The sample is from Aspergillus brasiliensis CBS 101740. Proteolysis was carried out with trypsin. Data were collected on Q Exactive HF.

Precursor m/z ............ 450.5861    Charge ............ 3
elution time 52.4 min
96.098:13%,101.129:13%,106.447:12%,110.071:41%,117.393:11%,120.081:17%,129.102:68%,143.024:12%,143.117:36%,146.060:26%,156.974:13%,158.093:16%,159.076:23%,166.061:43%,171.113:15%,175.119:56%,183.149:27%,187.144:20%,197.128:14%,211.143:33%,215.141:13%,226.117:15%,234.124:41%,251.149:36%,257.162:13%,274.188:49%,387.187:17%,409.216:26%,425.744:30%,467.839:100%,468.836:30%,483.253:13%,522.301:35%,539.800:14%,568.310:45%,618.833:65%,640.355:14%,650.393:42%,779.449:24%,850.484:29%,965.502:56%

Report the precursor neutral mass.
With 1.00728 as the proton mass, (m/z − 1.00728) × 3 = 1348.736 Da.

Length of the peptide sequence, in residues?
Number of residues: 12.

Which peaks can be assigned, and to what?
y1 at 175.119; y3 at 409.216; y4 at 522.301; y5 at 650.393; y6 at 779.449; y7 at 850.484; y7^2 at 425.744; y8 at 965.502; y8^2 at 483.253; y9^2 at 539.800; y10^2 at 568.310; y11^2 at 618.833; b2 at 215.141; y1-NH3 at 158.093; b2-H2O at 197.128; a2 at 187.144; int. GL-CO at 143.117; int. TG at 159.076; int. GL at 171.113; int. TGLD at 387.187; imm. F at 120.081

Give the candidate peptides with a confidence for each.
ITGLDAEKIFSR 0.99

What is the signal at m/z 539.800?
m/z 539.800 is labelled y9^2, which refers to the last 9 residues (LDAEKIFSR), charge 2+.